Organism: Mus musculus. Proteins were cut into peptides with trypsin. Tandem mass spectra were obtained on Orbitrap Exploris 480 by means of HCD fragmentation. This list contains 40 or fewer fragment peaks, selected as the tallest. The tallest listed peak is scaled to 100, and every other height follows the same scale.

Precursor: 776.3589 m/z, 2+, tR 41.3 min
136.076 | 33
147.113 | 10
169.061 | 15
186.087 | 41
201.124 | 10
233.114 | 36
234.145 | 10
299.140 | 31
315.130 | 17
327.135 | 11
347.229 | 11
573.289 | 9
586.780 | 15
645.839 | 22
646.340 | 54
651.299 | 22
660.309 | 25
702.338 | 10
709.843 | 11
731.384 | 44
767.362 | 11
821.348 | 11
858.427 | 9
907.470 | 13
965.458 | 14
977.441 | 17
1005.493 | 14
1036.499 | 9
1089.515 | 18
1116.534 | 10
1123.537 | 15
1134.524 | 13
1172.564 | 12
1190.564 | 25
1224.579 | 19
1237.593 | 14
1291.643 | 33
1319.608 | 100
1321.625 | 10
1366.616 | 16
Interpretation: GQEFLRPCGTTEVD (99%)
PTMs: none | Molecular formula: C65H102N18O24S | Theoretical neutral mass: 1550.7035 Da | Cleavages seen: 8 of 13 | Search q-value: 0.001 | Observed mass: 1550.703 Da
Interpreted peaks: 233.114 = y2 | 977.441 = y9 | 1237.593 = y11 | 186.087 = b2 | 315.130 = b3 | 731.384 = b6 | 1089.515 = b10 | 1190.564 = b11 | 1319.608 = b12 | 660.309 = b12++ | 709.843 = b13++ | 169.061 = b2-NH3 | 1172.564 = b11-H2O | 586.780 = b11-H2O++ | 651.299 = b12-H2O++ | 767.362 = p-H2O++